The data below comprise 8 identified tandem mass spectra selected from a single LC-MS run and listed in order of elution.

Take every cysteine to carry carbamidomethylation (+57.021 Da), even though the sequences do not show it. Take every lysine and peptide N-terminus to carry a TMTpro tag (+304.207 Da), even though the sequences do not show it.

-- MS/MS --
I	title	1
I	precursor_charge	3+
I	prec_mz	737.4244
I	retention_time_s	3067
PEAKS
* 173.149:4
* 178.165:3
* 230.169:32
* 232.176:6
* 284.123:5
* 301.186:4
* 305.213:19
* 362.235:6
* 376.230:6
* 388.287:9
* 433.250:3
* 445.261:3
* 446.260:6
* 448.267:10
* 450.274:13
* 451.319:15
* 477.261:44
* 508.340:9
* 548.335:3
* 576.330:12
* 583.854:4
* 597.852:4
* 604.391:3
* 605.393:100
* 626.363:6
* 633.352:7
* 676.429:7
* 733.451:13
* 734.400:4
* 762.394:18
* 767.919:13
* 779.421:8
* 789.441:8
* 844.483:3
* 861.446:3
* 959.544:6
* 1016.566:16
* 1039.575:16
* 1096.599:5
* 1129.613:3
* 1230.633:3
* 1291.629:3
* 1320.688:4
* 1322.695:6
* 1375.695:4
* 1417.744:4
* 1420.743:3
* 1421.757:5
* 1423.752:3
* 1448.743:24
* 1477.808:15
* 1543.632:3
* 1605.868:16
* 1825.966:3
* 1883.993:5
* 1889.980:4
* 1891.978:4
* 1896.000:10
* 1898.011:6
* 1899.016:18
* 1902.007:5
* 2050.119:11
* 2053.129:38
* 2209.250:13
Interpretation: GDVGEKGPEGAPGK
Match probability: 0.99
Identified fragments:
284.123  int. GPE
305.213  cleaved tag
362.235  b(1)
451.319  y(1)
477.261  b(2)
508.340  y(2)
548.335  a(3)
576.330  b(3)
597.852  b(6)(2+)
605.393  y(3)
626.363  b(7)(2+)
633.352  b(4)
676.429  y(4)
733.451  y(5)
734.400  a(5)
762.394  b(5)
767.919  b(10)(2+)
844.483  y(6)-H2O
959.544  y(7)
1016.566  y(8)
1477.808  b(9)
1605.868  b(11)

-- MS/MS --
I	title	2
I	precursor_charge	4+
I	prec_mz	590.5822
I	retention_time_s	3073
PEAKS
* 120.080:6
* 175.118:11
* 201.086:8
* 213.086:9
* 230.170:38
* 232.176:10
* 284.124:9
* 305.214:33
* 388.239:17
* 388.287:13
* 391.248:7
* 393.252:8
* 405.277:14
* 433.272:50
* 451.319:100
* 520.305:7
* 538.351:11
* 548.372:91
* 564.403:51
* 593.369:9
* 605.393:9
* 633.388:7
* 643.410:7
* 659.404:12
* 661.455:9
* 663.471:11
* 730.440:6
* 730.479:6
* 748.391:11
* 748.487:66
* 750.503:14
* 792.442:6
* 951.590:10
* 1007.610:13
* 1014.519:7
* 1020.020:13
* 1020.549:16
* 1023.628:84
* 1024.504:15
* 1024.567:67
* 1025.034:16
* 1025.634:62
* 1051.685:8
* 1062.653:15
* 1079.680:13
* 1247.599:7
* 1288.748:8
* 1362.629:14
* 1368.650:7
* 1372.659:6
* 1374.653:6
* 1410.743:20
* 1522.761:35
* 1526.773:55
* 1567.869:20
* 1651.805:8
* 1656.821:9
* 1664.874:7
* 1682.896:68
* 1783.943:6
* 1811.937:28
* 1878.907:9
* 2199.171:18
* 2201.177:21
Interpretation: GRKEPEFDDEPK
Match probability: 0.90
Identified fragments:
120.080  imm F
305.214  cleaved tag
451.319  y(1)
548.372  y(2)
659.404  y(3)-H2O
792.442  y(4)
1051.685  a(4)
1062.653  b(4)-NH3
1079.680  b(4)
1288.748  b(6)-NH3
1567.869  b(8)
1664.874  b(9)-H2O
1682.896  b(9)
1783.943  a(10)
1811.937  b(10)

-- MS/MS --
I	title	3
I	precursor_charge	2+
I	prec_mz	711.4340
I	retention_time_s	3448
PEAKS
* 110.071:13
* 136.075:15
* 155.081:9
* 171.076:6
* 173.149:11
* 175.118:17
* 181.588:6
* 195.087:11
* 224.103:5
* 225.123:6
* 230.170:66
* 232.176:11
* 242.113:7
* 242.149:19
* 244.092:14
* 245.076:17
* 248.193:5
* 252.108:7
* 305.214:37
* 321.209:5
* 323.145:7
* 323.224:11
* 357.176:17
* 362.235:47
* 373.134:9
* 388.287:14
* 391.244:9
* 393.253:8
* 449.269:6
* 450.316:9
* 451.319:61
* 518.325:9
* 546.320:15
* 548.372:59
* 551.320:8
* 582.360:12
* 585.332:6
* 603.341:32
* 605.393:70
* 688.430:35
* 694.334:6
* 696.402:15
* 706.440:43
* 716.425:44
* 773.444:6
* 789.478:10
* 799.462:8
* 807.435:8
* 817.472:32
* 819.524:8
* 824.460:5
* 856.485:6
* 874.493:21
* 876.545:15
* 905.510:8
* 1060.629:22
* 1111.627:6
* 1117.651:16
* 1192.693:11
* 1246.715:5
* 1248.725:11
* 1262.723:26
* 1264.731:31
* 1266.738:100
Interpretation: GPSGLTGPK
Match probability: 0.99
Identified fragments:
155.081  int. GP
224.103  int. PSG-H2O
242.113  int. PSG
305.214  cleaved tag
362.235  b(1)
451.319  y(1)
518.325  a(3)
546.320  b(3)
548.372  y(2)
585.332  b(4)-H2O
603.341  b(4)
605.393  y(3)
688.430  y(4)-H2O
706.440  y(4)
716.425  b(5)
789.478  a(6)
799.462  b(6)-H2O
817.472  b(6)
819.524  y(5)
856.485  b(7)-H2O
874.493  b(7)
876.545  y(6)
1060.629  y(8)

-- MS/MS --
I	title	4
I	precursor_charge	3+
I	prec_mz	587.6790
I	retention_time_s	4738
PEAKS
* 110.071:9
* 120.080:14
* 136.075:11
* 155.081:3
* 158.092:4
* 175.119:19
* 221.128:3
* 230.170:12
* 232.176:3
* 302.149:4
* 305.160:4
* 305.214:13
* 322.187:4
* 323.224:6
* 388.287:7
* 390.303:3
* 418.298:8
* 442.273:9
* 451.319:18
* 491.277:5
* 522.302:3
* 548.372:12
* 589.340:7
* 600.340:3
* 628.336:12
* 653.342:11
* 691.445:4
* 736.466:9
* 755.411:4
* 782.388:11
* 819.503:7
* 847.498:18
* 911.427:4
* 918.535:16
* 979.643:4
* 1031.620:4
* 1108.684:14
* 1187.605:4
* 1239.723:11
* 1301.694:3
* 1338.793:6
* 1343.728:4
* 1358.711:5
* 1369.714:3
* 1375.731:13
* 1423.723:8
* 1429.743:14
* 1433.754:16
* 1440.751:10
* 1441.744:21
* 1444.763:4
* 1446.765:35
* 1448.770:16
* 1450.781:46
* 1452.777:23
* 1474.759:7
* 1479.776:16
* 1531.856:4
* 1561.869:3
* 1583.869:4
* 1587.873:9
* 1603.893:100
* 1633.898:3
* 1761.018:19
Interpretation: LKEEMVTFR
Match probability: 0.99
Identified fragments:
120.080  imm F
158.092  y(1)-NH3
175.119  y(1)
305.160  y(2)-NH3
305.214  cleaved tag
322.187  y(2)
390.303  a(1)
418.298  b(1)
522.302  y(4)
653.342  y(5)
782.388  y(6)
911.427  y(7)
979.643  b(3)
1108.684  b(4)
1239.723  b(5)
1338.793  b(6)
1343.728  y(8)
1761.018  p

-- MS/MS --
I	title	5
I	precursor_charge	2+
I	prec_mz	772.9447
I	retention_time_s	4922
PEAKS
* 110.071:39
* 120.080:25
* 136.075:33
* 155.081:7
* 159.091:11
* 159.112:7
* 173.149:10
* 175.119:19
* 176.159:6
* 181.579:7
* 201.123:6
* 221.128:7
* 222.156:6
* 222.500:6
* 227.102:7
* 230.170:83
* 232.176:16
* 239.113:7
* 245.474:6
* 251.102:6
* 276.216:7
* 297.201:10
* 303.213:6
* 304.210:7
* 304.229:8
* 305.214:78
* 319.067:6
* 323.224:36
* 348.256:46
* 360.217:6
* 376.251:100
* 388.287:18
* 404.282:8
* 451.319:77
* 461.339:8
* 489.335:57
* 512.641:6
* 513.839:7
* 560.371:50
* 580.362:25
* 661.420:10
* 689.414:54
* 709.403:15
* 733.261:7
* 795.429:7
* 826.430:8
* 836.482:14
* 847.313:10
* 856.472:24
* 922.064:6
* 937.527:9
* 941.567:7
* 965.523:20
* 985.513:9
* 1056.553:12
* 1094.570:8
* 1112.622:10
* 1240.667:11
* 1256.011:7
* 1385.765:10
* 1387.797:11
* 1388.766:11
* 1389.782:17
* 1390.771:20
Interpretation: ALAEFEEK
Match probability: 0.99
Identified fragments:
120.080  imm F
305.214  cleaved tag
348.256  a(1)
376.251  b(1)
451.319  y(1)
461.339  a(2)
489.335  b(2)
560.371  b(3)
580.362  y(2)
661.420  a(4)
689.414  b(4)
709.403  y(3)
836.482  b(5)
856.472  y(4)
937.527  a(6)
965.523  b(6)
985.513  y(5)
1056.553  y(6)
1094.570  b(7)

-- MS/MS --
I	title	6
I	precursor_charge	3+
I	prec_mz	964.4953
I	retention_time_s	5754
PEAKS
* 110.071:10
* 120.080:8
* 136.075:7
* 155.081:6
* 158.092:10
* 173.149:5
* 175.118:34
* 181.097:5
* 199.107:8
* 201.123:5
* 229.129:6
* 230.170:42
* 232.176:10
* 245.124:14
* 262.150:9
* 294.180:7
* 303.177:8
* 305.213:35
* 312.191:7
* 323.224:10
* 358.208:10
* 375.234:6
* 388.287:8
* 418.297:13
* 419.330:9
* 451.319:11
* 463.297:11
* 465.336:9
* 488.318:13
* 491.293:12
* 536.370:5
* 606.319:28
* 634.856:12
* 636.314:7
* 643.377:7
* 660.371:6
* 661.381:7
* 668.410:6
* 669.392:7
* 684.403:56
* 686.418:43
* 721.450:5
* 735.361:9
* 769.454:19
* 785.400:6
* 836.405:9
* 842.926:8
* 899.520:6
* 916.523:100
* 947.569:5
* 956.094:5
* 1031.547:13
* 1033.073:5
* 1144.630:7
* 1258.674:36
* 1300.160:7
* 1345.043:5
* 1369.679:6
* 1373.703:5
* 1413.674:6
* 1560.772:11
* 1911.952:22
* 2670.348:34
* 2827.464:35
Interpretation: WDETKGEDNIDFM(+15.99)PTILSR
Match probability: 0.99
Identified fragments:
120.080  imm F
158.092  y(1)-NH3
175.118  y(1)
245.124  y(2)-NH3
262.150  y(2)
294.180  int. PTI-H2O
305.213  cleaved tag
312.191  int. PTI
358.208  y(3)-NH3
375.234  y(3)
463.297  a(1)
488.318  y(4)
491.293  b(1)
606.319  b(2)
634.856  b(5)(2+)
668.410  y(6)-H2O
669.392  y(6)-NH3
686.418  y(6)
735.361  b(3)
769.454  y(7)-CH4SO
785.400  b(8)(2+)
836.405  b(4)
916.523  y(8)-CH4SO
1031.547  y(9)-CH4SO
1144.630  y(10)-CH4SO
1258.674  y(11)-CH4SO
1373.703  y(12)-CH4SO
1911.952  b(11)

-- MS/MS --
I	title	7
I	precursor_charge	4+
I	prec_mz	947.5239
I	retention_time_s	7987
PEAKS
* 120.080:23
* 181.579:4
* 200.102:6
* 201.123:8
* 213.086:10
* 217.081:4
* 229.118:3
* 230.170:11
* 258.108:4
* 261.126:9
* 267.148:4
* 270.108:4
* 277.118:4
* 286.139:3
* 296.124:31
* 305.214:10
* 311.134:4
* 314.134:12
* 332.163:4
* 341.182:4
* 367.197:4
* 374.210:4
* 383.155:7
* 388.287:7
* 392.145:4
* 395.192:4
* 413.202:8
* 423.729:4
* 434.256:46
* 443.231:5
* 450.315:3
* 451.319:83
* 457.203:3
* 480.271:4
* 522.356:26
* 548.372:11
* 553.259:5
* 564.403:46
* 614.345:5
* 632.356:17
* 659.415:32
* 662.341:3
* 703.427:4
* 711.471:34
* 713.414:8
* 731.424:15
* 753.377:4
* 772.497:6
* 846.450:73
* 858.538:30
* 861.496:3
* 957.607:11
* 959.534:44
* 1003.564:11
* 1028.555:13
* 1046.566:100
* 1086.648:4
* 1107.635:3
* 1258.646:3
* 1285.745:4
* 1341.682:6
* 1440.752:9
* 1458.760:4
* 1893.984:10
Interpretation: EPTVDISPDTVGTLSLIM(+15.99)LAQAQEVFFLK
Match probability: 0.99
Identified fragments:
120.080  imm F
200.102  int. AQ
201.123  int. TV
213.086  int. PD
217.081  int. DT
229.118  int. DI
258.108  int. QE
261.126  int. IM(+15.99)
296.124  int. PDT-H2O
305.214  cleaved tag
314.134  int. PDT
332.163  int. M(+15.99)LA
374.210  int. LIM(+15.99)
413.202  int. PTVD
434.256  b(1)
451.319  y(1)
457.203  int. QAQE
564.403  y(2)
614.345  b(3)-H2O
632.356  b(3)
703.427  a(4)
711.471  y(3)
713.414  b(4)-H2O
731.424  b(4)
846.450  b(5)
858.538  y(4)
957.607  y(5)
959.534  b(6)
1028.555  b(7)-H2O
1046.566  b(7)
1086.648  y(6)
1258.646  b(9)
1285.745  y(8)
1341.682  b(10)-H2O
1440.752  b(11)-H2O
1458.760  b(11)

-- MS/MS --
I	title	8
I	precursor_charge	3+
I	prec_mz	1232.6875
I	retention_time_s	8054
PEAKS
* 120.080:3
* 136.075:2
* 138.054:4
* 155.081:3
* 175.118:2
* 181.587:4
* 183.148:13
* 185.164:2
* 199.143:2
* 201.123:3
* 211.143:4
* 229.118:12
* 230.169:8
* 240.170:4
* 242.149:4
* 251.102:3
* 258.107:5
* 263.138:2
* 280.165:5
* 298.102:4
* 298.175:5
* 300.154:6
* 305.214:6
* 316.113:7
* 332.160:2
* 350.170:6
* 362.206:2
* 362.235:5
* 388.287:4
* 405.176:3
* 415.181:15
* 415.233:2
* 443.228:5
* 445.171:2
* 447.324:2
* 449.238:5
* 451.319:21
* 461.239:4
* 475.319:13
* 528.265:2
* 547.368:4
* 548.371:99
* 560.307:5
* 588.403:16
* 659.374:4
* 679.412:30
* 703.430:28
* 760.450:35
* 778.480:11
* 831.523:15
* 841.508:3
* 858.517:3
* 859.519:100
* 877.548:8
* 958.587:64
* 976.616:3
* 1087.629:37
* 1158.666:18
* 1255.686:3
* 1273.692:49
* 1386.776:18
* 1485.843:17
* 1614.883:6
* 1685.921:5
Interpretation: GLIDGVVEADLVEALQEFGPISYVVVMPK
Match probability: 0.99
Identified fragments:
120.080  imm F
136.075  imm Y
155.081  int. GP
183.148  int. PI-CO
199.143  int. VV
201.123  int. IS
211.143  int. PI
229.118  int. ID
242.149  int. LQ
251.102  int. SY
258.107  int. QE
263.138  int. YV
280.165  int. PIS-H2O
298.102  int. EAD-H2O
298.175  int. PIS
300.154  int. VEA
305.214  cleaved tag
316.113  int. EAD
332.160  int. SYV-H2O
350.170  int. SYV
362.206  int. YVV
362.235  b(1)
405.176  int. QEF
415.181  int. VEAD
415.233  int. FGPI
447.324  a(2)
449.238  int. SYVV
451.319  y(1)
461.239  int. PISY
475.319  b(2)
548.371  y(2)
560.307  int. PISYV
588.403  b(3)
659.374  int. PISYVV
679.412  y(3)
703.430  b(4)
760.450  b(5)
778.480  y(4)
831.523  a(6)
841.508  b(6)-H2O
859.519  b(6)
877.548  y(5)
958.587  b(7)
976.616  y(6)
1087.629  b(8)
1158.666  b(9)
1255.686  b(10)-H2O
1273.692  b(10)
1386.776  b(11)
1485.843  b(12)
1614.883  b(13)
1685.921  b(14)

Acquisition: The sample originates from Mus musculus. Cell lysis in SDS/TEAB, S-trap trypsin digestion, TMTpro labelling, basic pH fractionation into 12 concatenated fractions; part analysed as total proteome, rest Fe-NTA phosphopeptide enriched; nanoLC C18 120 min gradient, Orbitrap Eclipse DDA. Experimental condition: material: chondrocytes; extract: total protein (unenriched); fraction: 12. The proteins were cleaved with trypsin.